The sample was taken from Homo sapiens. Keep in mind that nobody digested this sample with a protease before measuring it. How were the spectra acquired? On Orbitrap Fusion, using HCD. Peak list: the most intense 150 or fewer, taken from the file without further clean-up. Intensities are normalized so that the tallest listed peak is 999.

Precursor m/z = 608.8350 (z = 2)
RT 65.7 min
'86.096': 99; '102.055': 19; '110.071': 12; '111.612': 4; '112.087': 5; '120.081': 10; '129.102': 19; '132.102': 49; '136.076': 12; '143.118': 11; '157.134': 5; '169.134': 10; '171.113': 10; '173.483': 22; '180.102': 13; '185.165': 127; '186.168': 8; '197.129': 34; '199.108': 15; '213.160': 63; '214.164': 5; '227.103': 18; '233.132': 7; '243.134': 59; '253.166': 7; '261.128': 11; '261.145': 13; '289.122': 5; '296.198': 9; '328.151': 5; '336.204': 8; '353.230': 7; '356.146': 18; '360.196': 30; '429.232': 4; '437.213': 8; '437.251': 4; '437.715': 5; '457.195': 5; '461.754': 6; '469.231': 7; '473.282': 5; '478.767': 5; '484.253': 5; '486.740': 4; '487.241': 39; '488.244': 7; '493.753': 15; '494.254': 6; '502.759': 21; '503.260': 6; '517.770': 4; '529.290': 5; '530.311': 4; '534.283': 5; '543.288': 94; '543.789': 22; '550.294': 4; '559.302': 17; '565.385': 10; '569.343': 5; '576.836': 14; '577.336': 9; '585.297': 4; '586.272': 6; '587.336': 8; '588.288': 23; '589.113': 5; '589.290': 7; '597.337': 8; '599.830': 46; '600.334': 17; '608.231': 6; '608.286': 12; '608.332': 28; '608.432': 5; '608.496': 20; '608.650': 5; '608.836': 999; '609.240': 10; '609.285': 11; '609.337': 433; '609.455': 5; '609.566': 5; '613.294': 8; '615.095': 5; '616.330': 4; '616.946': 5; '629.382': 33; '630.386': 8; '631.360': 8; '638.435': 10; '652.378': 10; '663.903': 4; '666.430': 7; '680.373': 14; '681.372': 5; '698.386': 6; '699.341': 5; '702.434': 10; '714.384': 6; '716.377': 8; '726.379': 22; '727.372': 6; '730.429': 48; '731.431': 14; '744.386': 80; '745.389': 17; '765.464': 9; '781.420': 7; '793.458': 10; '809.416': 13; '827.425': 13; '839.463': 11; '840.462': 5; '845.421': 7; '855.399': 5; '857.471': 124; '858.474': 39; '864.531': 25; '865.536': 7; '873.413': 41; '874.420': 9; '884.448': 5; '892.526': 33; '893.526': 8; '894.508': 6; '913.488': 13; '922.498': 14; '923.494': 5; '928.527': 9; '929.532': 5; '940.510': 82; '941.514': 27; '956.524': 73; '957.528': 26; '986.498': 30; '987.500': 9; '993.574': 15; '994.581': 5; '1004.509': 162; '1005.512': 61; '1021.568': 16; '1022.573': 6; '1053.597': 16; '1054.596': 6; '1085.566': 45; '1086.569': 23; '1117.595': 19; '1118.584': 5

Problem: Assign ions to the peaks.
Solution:
86.096 Imm-L/I
102.055 Imm-E
112.087 Imm-R-NH3
132.102 y1
171.113 internal TP-CO
185.165 a2
186.168 a2+i
199.108 internal TP
213.160 b2
214.164 b2+i
227.103 internal PE
233.132 internal LM[+15.9949]-CO
243.134 y2-H2O
261.128 internal LM[+15.9949]
261.145 y2
296.198 b3-CH4SO
328.151 internal TPE
356.146 internal PEE
360.196 b3
457.195 internal TPEE
469.231 y4-H2O
473.282 b4
478.767 b8²⁺
484.253 internal RTPE
487.241 y4
488.244 y4+i
493.753 y8-H2O²⁺
494.254 y8-H2O²⁺+i
502.759 y8²⁺
503.260 y8²⁺+i
530.311 internal LM[+15.9949]IR
534.283 b9-H2O²⁺
543.288 b9²⁺
543.789 b9²⁺+i
550.294 y9-H2O²⁺
559.302 y9²⁺
565.385 b5-CH4SO
576.836 prec-CH4SO²⁺
577.336 prec-CH4SO²⁺+i
588.288 y5
589.290 y5+i
599.830 prec-H2O²⁺
600.334 prec-H2O²⁺+i
608.836 prec²⁺
609.337 prec²⁺+i
629.382 b5
630.386 b5+i
666.430 b6-CH4SO
702.434 a6
726.379 y6-H2O
730.429 b6
731.431 b6+i
744.386 y6
745.389 y6+i
839.463 y7-H2O
840.462 y7-H2O+i
857.471 y7
858.474 y7+i
892.526 b8-CH4SO
893.526 b8-CH4SO+i
928.527 a8
929.532 a8+i
940.510 y8-CH4SO
941.514 y8-CH4SO+i
956.524 b8
957.528 b8+i
986.498 y8-H2O
987.500 y8-H2O+i
1004.509 y8
1005.512 y8+i
1021.568 b9-CH4SO
1022.573 b9-CH4SO+i
1053.597 y9-CH4SO
1054.596 y9-CH4SO+i
1085.566 b9
1086.569 b9+i
1117.595 y9

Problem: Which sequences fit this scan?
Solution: VLM[+15.9949]IRTPEEL
Reliability: high, 99%

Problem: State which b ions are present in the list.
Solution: b2, b3, b4, b5, b6, b8 and b9.

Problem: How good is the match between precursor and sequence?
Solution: Against the calculated m/z of 608.8339, the error is +1.8 ppm.